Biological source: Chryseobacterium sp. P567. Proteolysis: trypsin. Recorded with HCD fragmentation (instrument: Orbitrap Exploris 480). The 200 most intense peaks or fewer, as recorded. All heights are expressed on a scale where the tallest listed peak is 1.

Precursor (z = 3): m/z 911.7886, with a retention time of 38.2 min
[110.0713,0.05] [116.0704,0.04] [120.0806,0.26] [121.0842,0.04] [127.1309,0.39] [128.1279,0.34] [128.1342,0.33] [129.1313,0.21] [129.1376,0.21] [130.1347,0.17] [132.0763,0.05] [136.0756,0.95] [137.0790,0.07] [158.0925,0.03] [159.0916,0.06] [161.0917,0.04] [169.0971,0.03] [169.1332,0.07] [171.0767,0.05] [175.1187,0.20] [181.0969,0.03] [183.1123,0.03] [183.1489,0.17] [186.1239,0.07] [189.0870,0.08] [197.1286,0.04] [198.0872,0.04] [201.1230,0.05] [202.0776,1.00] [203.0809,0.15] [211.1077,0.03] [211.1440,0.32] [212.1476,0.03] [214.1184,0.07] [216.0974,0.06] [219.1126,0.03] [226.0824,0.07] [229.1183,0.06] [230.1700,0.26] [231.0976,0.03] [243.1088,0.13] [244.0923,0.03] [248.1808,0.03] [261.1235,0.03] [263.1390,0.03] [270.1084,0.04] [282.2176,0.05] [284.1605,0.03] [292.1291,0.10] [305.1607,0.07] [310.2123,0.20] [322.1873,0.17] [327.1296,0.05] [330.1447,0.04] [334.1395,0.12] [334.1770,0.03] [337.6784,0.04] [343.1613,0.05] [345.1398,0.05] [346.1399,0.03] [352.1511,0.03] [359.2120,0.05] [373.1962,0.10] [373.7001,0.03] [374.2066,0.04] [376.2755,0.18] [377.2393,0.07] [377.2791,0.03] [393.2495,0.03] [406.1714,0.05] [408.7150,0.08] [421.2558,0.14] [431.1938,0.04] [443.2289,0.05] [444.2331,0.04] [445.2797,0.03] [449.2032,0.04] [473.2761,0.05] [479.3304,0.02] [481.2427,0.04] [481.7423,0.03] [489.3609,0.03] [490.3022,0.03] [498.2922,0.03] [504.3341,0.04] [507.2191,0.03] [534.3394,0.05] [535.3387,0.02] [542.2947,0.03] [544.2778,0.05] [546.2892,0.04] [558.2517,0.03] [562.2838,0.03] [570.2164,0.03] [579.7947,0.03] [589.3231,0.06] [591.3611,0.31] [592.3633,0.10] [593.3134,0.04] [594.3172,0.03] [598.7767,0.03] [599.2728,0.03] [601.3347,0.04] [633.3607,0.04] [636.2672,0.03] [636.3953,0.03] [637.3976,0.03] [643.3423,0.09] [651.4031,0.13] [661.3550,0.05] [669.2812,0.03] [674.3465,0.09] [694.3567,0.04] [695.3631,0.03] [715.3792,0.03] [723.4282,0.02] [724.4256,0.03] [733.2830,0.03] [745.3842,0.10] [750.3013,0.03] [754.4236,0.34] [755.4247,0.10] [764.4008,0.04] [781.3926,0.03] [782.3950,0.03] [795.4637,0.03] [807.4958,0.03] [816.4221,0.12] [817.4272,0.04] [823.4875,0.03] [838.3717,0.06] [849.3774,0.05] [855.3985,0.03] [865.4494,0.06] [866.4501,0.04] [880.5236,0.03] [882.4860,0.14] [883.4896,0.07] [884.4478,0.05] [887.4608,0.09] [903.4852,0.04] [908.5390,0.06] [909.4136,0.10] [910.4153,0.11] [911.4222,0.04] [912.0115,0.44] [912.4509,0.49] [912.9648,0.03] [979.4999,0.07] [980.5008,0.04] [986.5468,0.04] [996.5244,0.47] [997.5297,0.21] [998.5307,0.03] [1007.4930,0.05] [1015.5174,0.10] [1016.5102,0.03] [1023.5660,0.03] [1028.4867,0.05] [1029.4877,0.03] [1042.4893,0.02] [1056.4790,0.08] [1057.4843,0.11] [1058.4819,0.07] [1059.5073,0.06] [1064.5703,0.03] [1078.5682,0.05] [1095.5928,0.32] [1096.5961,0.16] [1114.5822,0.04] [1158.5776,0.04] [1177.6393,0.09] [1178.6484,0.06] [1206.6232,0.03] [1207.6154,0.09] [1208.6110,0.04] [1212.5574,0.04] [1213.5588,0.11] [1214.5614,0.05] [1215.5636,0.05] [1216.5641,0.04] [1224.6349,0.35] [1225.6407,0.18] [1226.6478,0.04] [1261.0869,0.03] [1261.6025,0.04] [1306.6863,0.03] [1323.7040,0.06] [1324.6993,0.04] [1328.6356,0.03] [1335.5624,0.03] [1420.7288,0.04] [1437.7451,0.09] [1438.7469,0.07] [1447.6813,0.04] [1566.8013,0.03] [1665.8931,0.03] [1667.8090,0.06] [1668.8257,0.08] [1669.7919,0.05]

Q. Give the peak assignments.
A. {"175.12": "y1 +R", "322.19": "y2 +F", "421.26": "y3 +V", "534.34": "y4 +L", "591.36": "y5 +G", "754.42": "y6 +Y", "882.49": "y7 +Q", "996.52": "y8 +N", "1095.59": "y9 +V", "1224.63": "y10 +E", "1323.70": "y11 +V", "1437.75": "y12 +N", "1566.80": "y13 +E", "189.09": "b2 +TS", "352.15": "b3 +Y", "449.20": "b4 +P", "562.28": "b5 +L", "661.36": "b6 +V", "158.09": "y1-NH3", "305.16": "y2-NH3", "865.45": "y7-NH3", "979.50": "y8-NH3", "1078.57": "y9-NH3", "1206.62": "y10-H2O", "1207.62": "y10-NH3", "1306.69": "y11-NH3", "1420.73": "y12-NH3", "1028.49": "y17-NH3²⁺", "171.08": "b2-H2O", "334.14": "b3-H2O", "431.19": "b4-H2O", "544.28": "b5-H2O", "643.34": "b6-H2O", "161.09": "a2", "633.36": "a6", "183.15": "internal-PL-CO", "186.12": "internal-NV-CO", "198.09": "internal-NT-H2O", "201.12": "internal-VE-CO", "211.11": "internal-VE-H2O", "211.14": "internal-PL", "214.12": "internal-NV", "216.10": "internal-NT", "226.08": "internal-EN-H2O", "229.12": "internal-VE", "231.10": "internal-TE", "243.11": "internal-QN", "244.09": "internal-EN", "261.12": "internal-YP", "263.14": "internal-VY", "292.13": "internal-YQ", "310.21": "internal-PLV", "327.13": "internal-NTE-H2O", "334.18": "internal-YGL", "343.16": "internal-ENV", "345.14": "internal-NTE", "374.21": "internal-YPL", "406.17": "internal-YQN", "473.28": "internal-YPLV", "507.22": "internal-YQNT", "601.33": "internal-PLVYQ", "715.38": "internal-PLVYQN", "120.08": "F immonium", "136.08": "Y immonium", "127.13": "reporter", "128.13": "reporter", "128.13": "reporter", "129.13": "reporter", "129.14": "reporter", "130.13": "reporter", "121.08": "F immonium M+1", "137.08": "Y immonium M+1", "212.15": "internal-PL M+1", "535.34": "y4 M+1", "592.36": "y5 M+1", "755.42": "y6 M+1", "866.45": "y7-NH3 M+1", "883.49": "y7 M+1", "980.50": "y8-NH3 M+1", "997.53": "y8 M+1", "998.53": "y8 M+2", "1096.60": "y9 M+1", "1208.61": "y10-NH3 M+1", "1225.64": "y10 M+1", "1226.65": "y10 M+2", "1324.70": "y11 M+1", "1438.75": "y12 M+1"}

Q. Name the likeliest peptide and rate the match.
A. {"TSYPLVYQNTENVEVNQYGLVFR": 0.99}

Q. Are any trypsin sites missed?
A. The peptide contains none.

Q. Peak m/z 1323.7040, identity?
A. Ion y11 is the peak at m/z 1323.7040: the last 11 residues (VEVNQYGLVFR), charge 1+.

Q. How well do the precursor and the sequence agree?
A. The error is -0.2 ppm, given a calculated m/z of 911.7888.